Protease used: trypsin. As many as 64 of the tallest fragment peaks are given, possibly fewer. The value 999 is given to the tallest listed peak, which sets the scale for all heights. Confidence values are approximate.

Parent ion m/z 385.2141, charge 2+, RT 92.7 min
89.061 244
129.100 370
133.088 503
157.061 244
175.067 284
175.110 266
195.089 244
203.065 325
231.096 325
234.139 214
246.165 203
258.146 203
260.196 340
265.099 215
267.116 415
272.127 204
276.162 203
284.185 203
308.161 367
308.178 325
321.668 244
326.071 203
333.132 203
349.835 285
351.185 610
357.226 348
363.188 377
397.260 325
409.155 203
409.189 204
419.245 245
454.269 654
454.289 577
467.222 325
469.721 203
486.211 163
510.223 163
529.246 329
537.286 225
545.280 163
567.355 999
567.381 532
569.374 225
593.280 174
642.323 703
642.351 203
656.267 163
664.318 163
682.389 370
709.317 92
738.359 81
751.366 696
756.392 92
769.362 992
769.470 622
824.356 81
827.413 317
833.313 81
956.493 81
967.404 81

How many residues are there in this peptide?
The peptide has 7 residues.

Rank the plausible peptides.
SDLGHLK
Est. probability: 0.90

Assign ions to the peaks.
y2+ = 260.196 | y3+ = 397.260 | y4+ = 454.269 | y5+ = 567.355 | y5++ = 284.185 | y6+ = 682.389 | b2+ = 203.065 | b5+ = 510.223 | y1-H2O+ = 129.100